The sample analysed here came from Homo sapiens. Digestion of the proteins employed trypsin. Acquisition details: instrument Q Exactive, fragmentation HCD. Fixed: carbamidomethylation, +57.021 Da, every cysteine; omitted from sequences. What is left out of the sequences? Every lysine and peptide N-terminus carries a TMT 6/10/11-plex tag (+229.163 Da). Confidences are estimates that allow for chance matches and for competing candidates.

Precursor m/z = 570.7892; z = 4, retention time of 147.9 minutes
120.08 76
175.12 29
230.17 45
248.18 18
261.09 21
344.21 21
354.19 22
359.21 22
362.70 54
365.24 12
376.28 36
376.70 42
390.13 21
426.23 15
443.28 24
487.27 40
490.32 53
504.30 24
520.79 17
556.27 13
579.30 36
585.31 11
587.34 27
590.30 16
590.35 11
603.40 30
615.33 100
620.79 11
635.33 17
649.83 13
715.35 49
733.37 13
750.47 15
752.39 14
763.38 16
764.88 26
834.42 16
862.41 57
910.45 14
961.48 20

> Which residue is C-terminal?
R = arginine.

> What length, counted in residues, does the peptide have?
Number of residues: 16.

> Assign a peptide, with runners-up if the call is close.
EQQHVMEELFQSSFRR
Estimated confidence: 99%

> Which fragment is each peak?
175.12 y1
520.79 y8^2+
585.31 y9^2+
649.83 y10^2+
715.35 y11^2+
764.88 y12^2+
359.21 b1
487.27 b2
615.33 b3
752.39 b4
376.70 b4^2+
426.23 b5^2+
556.27 b7^2+
620.79 b8^2+
635.33 y5-NH3
763.38 y6-NH3
910.45 y7-NH3
587.34 a3
261.09 internal-ME
390.13 internal-MEE
120.08 F immonium
230.17 whole tag
Likely also present: YGEPGEVFINK, charge 3, m/z 570.99; its peaks: y1 376.28, y2 490.32, b3 579.30, y3 603.40, b5 733.37, y4 750.47, b6 862.41, b7 961.48